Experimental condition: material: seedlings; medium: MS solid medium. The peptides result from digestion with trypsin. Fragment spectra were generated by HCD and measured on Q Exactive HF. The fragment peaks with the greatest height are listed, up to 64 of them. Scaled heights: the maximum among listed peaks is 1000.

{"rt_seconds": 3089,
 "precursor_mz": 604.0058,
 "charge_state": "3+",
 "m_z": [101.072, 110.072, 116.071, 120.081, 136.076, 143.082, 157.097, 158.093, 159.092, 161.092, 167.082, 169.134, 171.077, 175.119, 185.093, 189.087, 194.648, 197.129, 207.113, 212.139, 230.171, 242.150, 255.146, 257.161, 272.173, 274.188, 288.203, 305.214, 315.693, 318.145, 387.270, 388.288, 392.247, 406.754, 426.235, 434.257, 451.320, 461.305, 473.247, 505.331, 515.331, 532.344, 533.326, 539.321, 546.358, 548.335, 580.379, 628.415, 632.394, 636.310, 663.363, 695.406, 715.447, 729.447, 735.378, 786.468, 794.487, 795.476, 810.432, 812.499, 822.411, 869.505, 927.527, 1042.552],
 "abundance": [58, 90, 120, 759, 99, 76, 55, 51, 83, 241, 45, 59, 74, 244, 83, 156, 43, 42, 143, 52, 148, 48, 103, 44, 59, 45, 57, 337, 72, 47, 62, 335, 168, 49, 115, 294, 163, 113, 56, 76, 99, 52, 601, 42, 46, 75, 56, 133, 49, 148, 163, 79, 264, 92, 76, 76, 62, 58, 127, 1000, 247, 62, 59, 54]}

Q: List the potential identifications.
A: TSFK(tmtpro)DDPSLQIVR (0.99)

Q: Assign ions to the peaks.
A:
101.072 → Q immonium
120.081 → F immonium
157.097 → internal PS-CO
158.093 → y1-NH3
161.092 → a2
167.082 → internal PS-H2O
171.077 → b2-H2O
175.119 → y1
185.093 → internal PS
189.087 → b2
242.150 → internal LQ
257.161 → y2-NH3
274.188 → y2
305.214 → cleaved tag
318.145 → b3-H2O
387.270 → y3
406.754 → y7++
426.235 → internal PSLQ
515.331 → y4
539.321 → internal PSLQI
548.335 → internal K(tmtpro)D
580.379 → internal FK(tmtpro)
628.415 → y5
663.363 → internal K(tmtpro)DD
695.406 → internal FK(tmtpro)D
715.447 → y6
794.487 → y7-H2O
795.476 → y7-NH3
810.432 → internal FK(tmtpro)DD
812.499 → y7
927.527 → y8
1042.552 → y9

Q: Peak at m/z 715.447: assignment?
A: mz=715.447; ion=y6; description=the last 6 residues (SLQIVR), charge 1+

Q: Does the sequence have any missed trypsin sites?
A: The enzyme failed to cut after K4, giving a count of 1.

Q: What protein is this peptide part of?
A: Uncharacterized protein At2g34460, chloroplastic (At2g34460, Q8H124), residues 85 to 97.